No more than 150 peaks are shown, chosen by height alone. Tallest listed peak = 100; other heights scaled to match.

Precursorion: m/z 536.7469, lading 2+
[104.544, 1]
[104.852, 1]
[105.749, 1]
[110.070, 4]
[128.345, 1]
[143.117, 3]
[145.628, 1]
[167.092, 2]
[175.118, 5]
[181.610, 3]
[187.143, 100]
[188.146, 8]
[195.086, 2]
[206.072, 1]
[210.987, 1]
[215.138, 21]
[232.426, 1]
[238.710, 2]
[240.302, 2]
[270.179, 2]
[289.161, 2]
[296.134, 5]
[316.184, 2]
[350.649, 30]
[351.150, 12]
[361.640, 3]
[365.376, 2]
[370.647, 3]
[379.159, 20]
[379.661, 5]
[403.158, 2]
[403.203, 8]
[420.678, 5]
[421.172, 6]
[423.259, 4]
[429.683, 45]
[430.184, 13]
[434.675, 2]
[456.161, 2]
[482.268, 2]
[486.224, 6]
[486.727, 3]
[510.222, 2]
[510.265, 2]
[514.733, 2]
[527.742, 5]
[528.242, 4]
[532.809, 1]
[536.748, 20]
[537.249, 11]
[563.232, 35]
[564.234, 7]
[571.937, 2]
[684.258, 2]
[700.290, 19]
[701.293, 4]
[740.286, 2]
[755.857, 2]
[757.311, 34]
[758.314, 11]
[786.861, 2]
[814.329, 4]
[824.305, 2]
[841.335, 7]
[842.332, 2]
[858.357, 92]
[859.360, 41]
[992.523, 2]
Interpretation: TITGHC(+57.02)NNR
Certainty: confident
Calculated monoisotopic mass: 1071.4880 Da
Matched intensity: 92%
Backbone bonds with an ion: 8 of 8
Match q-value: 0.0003
Protein match: Myeloperoxidase (Mpo, P11247)
Species: Mus musculus
Precursor neutral mass: 1071.479 Da
Residues the ladder does not order: none
Peak labels:
- a2, 187.143
- y7, 858.357
- y7^2, 429.683
- y7 iso1, 859.360
- y4, 563.232
- y6, 757.311
- y5^2, 350.649
- b2, 215.138
- y6^2, 379.159
- precursor^2, 536.748
- y5, 700.290
- y7^2 iso1, 430.184
- y5^2 iso1, 351.150
- precursor^2 iso1, 537.249
- y6 iso1, 758.314
- y3, 403.203
- a2 iso1, 188.146
- y4 iso1, 564.234
- y7-NH3, 841.335
- y7-NH3^2, 421.172
- y8^2, 486.224
- y7-H2O^2, 420.678
- y6^2 iso1, 379.661
- y1, 175.118
- precursor-H2O^2, 527.742
- internal TGH, 296.134
- y5 iso1, 701.293
- precursor-H2O^2 iso1, 528.242
- imm. H, 110.070
- y8^2 iso1, 486.727
- y6-NH3^2, 370.647
- internal TGHC(+57.02), 456.161
- internal GH, 195.086
- a5, 482.268
- y7-NH3 iso1, 842.332
- internal GH-CO, 167.092
- y2, 289.161
- b3, 316.184
- y6-NH3, 740.286
- b5, 510.265

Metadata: The sample was sourced from Mus musculus. Sample details: material: neutrophils; treatment: fMLP; bait GST-Rac1-G15A; extract: GST-Rac1-G15A pull-down, high-pH reversed-phase fractions. Digest: trypsin. For these measurements the instrument was Orbitrap Fusion Lumos and fragmentation was done by HCD.